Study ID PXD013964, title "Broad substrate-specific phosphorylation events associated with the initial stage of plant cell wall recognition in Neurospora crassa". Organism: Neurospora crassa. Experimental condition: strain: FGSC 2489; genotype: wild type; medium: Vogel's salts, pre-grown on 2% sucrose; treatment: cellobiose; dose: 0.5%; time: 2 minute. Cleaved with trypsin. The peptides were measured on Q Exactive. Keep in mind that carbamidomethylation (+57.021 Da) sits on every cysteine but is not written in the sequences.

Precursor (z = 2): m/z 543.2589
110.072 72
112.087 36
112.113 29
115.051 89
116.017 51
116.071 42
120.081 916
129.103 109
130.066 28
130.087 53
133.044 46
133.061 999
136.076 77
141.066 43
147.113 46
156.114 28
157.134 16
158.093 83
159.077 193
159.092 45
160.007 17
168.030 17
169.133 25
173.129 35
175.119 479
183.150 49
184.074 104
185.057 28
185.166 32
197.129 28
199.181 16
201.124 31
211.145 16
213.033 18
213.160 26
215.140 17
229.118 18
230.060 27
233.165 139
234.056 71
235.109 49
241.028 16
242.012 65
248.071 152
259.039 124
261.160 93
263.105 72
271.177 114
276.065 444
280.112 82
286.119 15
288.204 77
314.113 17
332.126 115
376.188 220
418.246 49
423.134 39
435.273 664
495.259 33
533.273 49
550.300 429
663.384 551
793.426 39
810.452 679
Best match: DCFLDFLR
Confidence: 99%
Formula: C49H72N12O14S; Monoisotopic mass: 1084.5012 Da; Error: +1.9 ppm; Explained intensity: 65%; Protein match: Phosphopantothenate-cysteine ligase (NCU09090, V5IRB7); Protein's organism: Neurospora crassa; Precursor neutral mass: 1084.503 Da; Stretches of unproven order: D1-C2
Ion assignments: {"112.087": "imm R-NH3", "120.081": "imm F", "133.044": "imm C(cam)", "158.093": "y1-NH3", "175.119": "y1", "201.124": "internal LD-CO", "229.118": "internal LD", "233.165": "internal FL-CO", "235.109": "internal DF-CO", "248.071": "a2", "261.160": "internal FL", "263.105": "internal DF", "271.177": "y2-NH3", "276.065": "b2", "288.204": "y2", "376.188": "internal FLD", "418.246": "y3-NH3", "423.134": "b3", "435.273": "y3", "533.273": "y4-NH3", "550.300": "y4", "663.384": "y5", "793.426": "y6-NH3", "810.452": "y6"}